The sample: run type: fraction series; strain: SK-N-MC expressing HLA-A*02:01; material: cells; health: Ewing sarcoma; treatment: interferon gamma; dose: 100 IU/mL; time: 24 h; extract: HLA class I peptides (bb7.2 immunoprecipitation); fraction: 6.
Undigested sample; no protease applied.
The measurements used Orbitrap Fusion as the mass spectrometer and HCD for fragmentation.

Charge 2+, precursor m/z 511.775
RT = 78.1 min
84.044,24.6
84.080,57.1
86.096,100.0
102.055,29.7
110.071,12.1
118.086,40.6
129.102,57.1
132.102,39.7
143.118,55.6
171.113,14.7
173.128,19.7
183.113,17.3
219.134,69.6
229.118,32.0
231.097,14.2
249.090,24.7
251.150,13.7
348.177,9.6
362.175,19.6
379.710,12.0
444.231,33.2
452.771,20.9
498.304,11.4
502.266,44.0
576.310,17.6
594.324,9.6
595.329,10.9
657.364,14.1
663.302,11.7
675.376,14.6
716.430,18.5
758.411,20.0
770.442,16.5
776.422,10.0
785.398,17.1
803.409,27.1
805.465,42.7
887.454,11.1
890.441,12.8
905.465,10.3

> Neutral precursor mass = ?
That works out to 1021.535 Da: (m/z − 1.00728) × 2.

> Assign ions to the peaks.
ion	m/z
y1 +V	118.09
y3 +TE	348.18
b2 +TM[Oxidation]	249.09
b3 +L	362.18
b5 +LT	576.31
b6 +V	675.38
b7 +T	776.42
b8 +E	905.47
y2-H2O	229.12
b6-H2O	657.36
b7-H2O	758.41
b8-H2O	887.45
E-H2O immonium	84.04
L/I immonium	86.10
E immonium	102.06

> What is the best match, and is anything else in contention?
TM[Oxidation]LLTVTEV
Est. probability: 0.99